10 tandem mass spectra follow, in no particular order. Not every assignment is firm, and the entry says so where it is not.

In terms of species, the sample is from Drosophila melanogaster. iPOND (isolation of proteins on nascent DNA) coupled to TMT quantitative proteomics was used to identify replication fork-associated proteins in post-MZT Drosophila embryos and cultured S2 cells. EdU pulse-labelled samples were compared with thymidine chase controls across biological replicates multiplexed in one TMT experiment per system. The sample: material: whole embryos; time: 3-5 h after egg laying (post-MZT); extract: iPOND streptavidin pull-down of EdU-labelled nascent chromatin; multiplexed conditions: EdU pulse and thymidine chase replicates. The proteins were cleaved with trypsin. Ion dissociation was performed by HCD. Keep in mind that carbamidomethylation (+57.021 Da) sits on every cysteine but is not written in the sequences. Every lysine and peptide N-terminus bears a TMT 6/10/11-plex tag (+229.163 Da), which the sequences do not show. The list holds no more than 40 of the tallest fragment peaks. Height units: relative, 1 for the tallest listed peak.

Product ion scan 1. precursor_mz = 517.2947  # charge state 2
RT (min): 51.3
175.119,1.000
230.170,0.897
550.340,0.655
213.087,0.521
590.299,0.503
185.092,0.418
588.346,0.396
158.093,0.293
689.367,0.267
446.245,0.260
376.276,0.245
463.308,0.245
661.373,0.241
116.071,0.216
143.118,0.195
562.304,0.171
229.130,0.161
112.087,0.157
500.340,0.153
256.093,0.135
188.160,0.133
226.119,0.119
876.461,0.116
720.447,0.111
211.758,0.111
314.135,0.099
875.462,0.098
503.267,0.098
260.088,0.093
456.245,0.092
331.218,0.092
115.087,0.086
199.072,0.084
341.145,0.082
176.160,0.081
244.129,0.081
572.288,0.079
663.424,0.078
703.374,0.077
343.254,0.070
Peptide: TDGSVVAR (0.99)
Mass error: -1.8 ppm | Neutral mass: 1032.575 Da
Fragment assignments: immonium R-NH3 112.087; y1-NH3 158.093; y1 175.119; internal GSV-H2O 226.119; y2-NH3 229.130; whole tag 230.170; internal GSV 244.129; internal DGS 260.088; b1 331.218; b2 446.245; b3 503.267; a4 562.304; b4-H2O 572.288; y6 588.346; b4 590.299; a5 661.373; b5 689.367; y7 703.374

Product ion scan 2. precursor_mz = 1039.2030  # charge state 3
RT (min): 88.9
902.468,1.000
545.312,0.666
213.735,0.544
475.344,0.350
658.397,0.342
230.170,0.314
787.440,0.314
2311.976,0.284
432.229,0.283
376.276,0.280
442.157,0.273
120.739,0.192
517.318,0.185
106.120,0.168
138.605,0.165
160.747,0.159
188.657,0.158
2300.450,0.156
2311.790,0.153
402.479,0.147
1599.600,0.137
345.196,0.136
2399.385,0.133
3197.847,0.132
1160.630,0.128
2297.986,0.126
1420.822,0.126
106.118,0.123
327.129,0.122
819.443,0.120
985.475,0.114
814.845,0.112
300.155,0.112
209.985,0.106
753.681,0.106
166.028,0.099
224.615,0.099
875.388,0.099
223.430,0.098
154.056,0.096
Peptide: DSIIEDPNDDSIIEGIVIEDNDVK (0.90)
Mass error: +0.3 ppm | Neutral mass: 3114.587 Da
Fragment assignments: whole tag 230.170; internal IEG 300.155; internal DPN 327.129; b1 345.196; y1 376.276; b2 432.229; internal DPND 442.157; y2 475.344; a3 517.318; b3 545.312; b4 658.397; b5 787.440; y5 819.443; b6 902.468; y8 1160.630

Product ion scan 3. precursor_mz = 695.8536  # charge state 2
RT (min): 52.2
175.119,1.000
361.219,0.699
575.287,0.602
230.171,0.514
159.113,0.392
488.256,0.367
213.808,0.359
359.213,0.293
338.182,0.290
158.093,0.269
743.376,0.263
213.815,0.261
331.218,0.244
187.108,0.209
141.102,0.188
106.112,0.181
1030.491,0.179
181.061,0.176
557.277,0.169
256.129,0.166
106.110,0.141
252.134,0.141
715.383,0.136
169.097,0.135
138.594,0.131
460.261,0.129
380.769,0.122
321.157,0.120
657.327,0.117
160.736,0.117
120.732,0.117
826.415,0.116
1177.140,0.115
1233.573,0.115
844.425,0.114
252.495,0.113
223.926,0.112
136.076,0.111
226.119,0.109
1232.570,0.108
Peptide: EESPATADSVR (0.99)
Mass error: -0.9 ppm | Neutral mass: 1389.693 Da
Fragment assignments: internal PA-CO 141.102; y1-NH3 158.093; internal SV-CO 159.113; internal PA 169.097; y1 175.119; internal SV 187.108; whole tag 230.171; internal SPA 256.129; a1 331.218; b1 359.213; y3 361.219; a2 460.261; b2 488.256; b3-H2O 557.277; b3 575.287; a5 715.383; b5 743.376; b6-H2O 826.415; b6 844.425; b8 1030.491

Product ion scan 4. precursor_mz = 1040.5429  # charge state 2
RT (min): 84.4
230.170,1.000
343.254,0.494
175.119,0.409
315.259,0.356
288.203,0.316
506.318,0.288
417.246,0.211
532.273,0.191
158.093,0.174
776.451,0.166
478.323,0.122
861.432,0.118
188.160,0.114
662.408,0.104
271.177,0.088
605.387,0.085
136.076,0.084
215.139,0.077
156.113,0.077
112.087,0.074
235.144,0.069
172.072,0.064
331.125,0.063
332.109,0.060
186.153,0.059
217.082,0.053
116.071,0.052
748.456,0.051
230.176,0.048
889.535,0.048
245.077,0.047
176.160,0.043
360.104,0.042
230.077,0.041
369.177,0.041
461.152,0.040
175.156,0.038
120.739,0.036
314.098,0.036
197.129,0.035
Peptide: LYVGNLTNDITDDELR (0.99)
Mass error: +1.2 ppm | Neutral mass: 2079.071 Da
Fragment assignments: immonium R-NH3 112.087; immonium Y 136.076; y1-NH3 158.093; internal GN 172.072; y1 175.119; internal LT-H2O 197.129; internal LT 215.139; internal TD 217.082; internal ND 230.077; whole tag 230.170; internal DE 245.077; y2-NH3 271.177; y2 288.203; internal TDD-H2O 314.098; a1 315.259; internal TND 331.125; internal TDD 332.109; b1 343.254; internal DDE 360.104; y3 417.246; internal TDDE 461.152; a2 478.323; b2 506.318; y4 532.273; b3 605.387; b4 662.408; a5 748.456; b5 776.451; y7 861.432; b6 889.535

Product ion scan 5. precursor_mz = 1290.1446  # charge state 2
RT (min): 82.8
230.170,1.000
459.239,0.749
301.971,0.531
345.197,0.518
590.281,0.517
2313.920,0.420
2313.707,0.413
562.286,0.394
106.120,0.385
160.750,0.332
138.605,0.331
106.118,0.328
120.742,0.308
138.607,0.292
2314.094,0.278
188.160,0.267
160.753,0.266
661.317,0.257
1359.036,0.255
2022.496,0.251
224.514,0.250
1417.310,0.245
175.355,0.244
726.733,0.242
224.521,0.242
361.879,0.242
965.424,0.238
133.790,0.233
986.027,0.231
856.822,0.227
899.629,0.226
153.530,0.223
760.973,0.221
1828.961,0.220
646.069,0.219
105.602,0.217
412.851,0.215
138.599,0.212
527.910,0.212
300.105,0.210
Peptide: DNMATSDLSDILPEDVEEK (0.60)
Neutral mass: 2578.275 Da
Fragment assignments: whole tag 230.170; b1 345.197; b2 459.239; a3 562.286; b3 590.281; b4 661.317

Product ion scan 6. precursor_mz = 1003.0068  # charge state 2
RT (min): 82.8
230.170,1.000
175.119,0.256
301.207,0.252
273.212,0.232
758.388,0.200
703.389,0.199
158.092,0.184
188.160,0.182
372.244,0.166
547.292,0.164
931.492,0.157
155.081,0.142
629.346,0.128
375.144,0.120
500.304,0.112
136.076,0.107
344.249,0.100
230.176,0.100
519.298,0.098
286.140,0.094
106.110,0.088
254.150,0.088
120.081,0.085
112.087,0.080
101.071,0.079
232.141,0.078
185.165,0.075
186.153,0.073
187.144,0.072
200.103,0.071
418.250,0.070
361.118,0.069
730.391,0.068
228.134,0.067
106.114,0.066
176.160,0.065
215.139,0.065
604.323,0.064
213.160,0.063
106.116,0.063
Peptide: AAQEELANMDVLVCGR (0.99)
Mass error: +1.0 ppm | Neutral mass: 2003.999 Da
Fragment assignments: immonium Q 101.071; immonium R-NH3 112.087; y1-NH3 158.092; y1 175.119; whole tag 230.170; y2 232.141; a1 273.212; b1 301.207; a2 344.249; internal NMD 361.118; b2 372.244; y3-NH3 375.144; b3 500.304; y5 604.323; b4 629.346; y6 703.389; a5 730.391; b5 758.388

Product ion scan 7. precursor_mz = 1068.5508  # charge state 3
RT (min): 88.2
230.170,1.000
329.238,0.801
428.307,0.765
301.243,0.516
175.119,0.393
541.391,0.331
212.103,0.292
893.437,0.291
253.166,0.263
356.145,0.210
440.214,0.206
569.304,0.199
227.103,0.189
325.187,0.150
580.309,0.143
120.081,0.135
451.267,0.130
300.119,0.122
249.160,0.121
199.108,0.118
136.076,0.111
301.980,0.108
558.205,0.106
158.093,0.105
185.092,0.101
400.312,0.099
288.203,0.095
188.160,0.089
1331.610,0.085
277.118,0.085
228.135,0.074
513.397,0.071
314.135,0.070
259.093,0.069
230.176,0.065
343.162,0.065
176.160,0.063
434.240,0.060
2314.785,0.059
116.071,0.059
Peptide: VVIPNLDIRPSDEEIFEDSPEEYIR (0.90)
Mass error: +2.1 ppm | Neutral mass: 3202.631 Da
Fragment assignments: immonium F 120.081; immonium Y 136.076; y1-NH3 158.093; y1 175.119; internal PS 185.092; internal PE-CO 199.108; internal PN 212.103; internal PE 227.103; internal NL 228.135; whole tag 230.170; internal EE 259.093; internal FE 277.118; y2 288.203; internal PSD 300.119; a1 301.243; internal SPE 314.135; internal IPN 325.187; b1 329.238; internal NLD 343.162; internal PEE 356.145; a2 400.312; b2 428.307; y3-NH3 434.240; internal PNLD 440.214; y3 451.267; a3 513.397; b3 541.391; internal PSDEE 558.205; y4 580.309; y7 893.437

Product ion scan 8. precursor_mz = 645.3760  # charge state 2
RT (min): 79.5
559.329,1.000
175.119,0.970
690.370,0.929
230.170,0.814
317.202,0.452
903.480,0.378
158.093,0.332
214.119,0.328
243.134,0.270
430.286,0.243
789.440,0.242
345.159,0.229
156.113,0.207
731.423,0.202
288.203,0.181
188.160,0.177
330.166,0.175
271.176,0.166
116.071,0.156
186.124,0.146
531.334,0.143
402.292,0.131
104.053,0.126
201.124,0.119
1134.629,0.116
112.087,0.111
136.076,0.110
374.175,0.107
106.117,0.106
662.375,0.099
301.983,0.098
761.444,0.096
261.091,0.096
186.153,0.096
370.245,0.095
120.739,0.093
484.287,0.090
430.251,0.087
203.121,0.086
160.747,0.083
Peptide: SLEMVNVLR (0.99)
Mass error: -0.1 ppm | Neutral mass: 1288.737 Da
Fragment assignments: immonium M 104.053; immonium R-NH3 112.087; y1-NH3 158.093; y1 175.119; internal VN-CO 186.124; internal VN 214.119; whole tag 230.170; internal LE 243.134; internal EM 261.091; y2-NH3 271.176; y2 288.203; b1 317.202; internal MVN 345.159; y3-NH3 370.245; internal LEM 374.175; a2 402.292; b2 430.286; y4-NH3 484.287; a3 531.334; b3 559.329; a4 662.375; b4 690.370; y6 731.423; a5 761.444; b5 789.440; b6 903.480

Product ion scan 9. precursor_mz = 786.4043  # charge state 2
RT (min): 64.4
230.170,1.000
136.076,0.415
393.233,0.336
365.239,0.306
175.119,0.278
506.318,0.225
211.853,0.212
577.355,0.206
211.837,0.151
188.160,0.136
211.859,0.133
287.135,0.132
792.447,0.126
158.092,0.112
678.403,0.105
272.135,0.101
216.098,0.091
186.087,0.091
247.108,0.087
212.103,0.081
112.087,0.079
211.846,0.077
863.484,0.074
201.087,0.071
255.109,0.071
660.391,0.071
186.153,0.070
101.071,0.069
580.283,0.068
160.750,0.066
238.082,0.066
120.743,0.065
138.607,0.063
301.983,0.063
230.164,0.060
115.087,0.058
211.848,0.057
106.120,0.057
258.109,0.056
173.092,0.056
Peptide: YLATNAEQYNR (0.99)
Mass error: -0.1 ppm | Neutral mass: 1570.794 Da
Fragment assignments: immonium Q 101.071; immonium R-NH3 112.087; immonium Y 136.076; y1-NH3 158.092; internal AT 173.092; y1 175.119; internal NA 186.087; internal AE 201.087; internal TN 216.098; whole tag 230.170; internal EQ 258.109; y2-NH3 272.135; internal ATN 287.135; a1 365.239; b1 393.233; b2 506.318; b3 577.355; y4 580.283; b4-H2O 660.391; b4 678.403; b5 792.447; b6 863.484

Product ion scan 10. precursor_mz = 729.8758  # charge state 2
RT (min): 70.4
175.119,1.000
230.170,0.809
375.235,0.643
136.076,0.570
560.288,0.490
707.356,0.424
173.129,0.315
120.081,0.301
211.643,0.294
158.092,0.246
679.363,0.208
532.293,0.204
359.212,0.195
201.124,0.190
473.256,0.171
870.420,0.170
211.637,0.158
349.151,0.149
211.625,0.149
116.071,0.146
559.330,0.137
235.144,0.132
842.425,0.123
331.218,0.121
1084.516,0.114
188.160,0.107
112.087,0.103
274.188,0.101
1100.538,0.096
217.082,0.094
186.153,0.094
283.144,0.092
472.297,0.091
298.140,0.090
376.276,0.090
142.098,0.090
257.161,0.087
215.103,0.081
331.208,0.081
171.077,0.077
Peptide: ENSFYVDTVR (0.99)
Mass error: +1.2 ppm | Neutral mass: 1457.737 Da
Fragment assignments: immonium R-NH3 112.087; immonium F 120.081; immonium Y 136.076; y1-NH3 158.092; internal TV-CO 173.129; y1 175.119; internal TV 201.124; internal VD 215.103; internal DT 217.082; whole tag 230.170; y2-NH3 257.161; y2 274.188; a1 331.218; internal NSF 349.151; b1 359.212; y3 375.235; b2 473.256; a3 532.293; b3 560.288; a4 679.363; b4 707.356; a5 842.425; b5 870.420; b7 1084.516; y9 1100.538